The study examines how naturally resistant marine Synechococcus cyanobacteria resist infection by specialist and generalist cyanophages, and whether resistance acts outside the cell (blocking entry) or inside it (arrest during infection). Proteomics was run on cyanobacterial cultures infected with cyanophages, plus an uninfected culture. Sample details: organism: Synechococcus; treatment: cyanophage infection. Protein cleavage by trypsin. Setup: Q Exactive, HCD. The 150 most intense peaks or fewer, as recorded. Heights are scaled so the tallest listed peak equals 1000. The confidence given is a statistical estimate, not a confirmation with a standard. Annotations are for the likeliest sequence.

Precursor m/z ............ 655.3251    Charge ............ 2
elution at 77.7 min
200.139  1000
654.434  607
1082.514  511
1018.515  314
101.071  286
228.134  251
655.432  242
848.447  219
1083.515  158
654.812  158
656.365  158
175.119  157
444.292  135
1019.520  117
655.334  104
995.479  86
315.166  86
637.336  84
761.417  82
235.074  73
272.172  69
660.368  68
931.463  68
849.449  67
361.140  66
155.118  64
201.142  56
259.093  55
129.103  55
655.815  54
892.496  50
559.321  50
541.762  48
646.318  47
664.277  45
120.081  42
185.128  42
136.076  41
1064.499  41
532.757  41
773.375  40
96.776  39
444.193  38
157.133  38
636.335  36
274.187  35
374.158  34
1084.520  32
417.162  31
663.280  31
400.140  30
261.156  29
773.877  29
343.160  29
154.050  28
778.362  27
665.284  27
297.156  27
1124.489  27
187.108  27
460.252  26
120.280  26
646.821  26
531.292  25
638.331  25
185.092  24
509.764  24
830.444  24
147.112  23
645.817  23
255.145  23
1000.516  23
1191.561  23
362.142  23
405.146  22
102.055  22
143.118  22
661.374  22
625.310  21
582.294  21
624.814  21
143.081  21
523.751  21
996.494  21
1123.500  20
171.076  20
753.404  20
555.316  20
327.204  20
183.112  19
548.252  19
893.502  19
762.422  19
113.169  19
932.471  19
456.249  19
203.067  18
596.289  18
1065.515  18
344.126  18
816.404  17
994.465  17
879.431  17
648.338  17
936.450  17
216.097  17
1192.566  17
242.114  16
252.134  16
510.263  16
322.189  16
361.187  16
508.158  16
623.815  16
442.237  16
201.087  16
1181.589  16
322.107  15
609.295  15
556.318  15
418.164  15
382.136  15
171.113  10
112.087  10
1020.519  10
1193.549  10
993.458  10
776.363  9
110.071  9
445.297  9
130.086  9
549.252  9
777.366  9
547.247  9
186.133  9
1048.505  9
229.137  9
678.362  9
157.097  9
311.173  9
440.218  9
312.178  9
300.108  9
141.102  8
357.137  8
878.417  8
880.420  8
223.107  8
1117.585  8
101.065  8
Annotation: 175.119 y1 +R | 274.187 y2 +V | 444.292 y4 +GL | 559.321 y5 +D | 660.368 y6 +T | 761.417 y7 +T | 848.447 y8 +S | 995.479 y9 +M[Oxidation] | 1082.514 y10 +S | 541.762 y10++ | 1181.589 y11 +V | 228.134 b2 +[Carbamidomethyl]-AV | 315.166 b3 +S | 830.444 y8-H2O | 1018.515 y10-CH4SO | 1064.499 y10-H2O | 509.764 y10-CH4SO++ | 532.757 y10-H2O++ | 1117.585 y11-CH4SO | 582.294 y11-H2O++ | 297.156 b3-H2O | 444.193 b4-H2O | 101.071 a1 | 200.139 a2 | 646.318 precursor-H2O++ | 143.118 internal-GL-CO | 171.113 internal-GL | 187.108 internal-VS | 235.074 internal-SM[Oxidation] | 322.107 internal-SM[Oxidation]S | 112.087 R-NH3 immonium | 201.142 a2 13C | 229.137 b2 13C | 445.297 y4 13C | 510.263 y10-CH4SO++ 13C | 646.821 precursor-H2O++ 13C | 661.374 y6 13C | 762.422 y7 13C | 849.449 y8 13C | 1019.520 y10-CH4SO 13C | 1020.519 y10-CH4SO 13C2 | 1083.515 y10 13C | 1084.520 y10 13C2
Possible sequences:
#1 [Carbamidomethyl]-AVSM[Oxidation]STTDGLVR	moderate, 65%